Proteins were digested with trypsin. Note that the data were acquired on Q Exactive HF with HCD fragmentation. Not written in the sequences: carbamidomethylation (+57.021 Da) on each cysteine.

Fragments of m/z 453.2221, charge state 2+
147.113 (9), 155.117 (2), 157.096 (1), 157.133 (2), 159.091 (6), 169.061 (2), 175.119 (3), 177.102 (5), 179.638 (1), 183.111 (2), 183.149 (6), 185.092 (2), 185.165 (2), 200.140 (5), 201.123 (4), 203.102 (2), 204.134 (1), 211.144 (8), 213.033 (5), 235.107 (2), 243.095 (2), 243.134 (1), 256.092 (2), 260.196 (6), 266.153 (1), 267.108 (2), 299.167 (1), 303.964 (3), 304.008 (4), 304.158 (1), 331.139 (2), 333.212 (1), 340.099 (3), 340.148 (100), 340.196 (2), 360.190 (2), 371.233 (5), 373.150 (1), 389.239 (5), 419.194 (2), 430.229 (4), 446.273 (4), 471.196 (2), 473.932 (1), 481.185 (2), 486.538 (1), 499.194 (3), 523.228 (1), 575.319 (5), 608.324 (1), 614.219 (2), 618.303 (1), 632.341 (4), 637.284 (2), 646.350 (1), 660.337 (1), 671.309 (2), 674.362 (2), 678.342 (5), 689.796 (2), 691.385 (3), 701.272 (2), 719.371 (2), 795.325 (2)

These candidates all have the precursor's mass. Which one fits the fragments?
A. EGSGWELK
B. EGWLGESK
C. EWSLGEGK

Selected: A, EGSGWELK.

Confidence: high
What each peak is:
- 147.113: y1
- 159.091: immonium W
- 169.061: b2-H2O
- 256.092: b3-H2O
- 260.196: y2
- 360.190: y6++
- 389.239: y3
- 499.194: b5-H2O
- 575.319: y4
- 632.341: y5
- 719.371: y6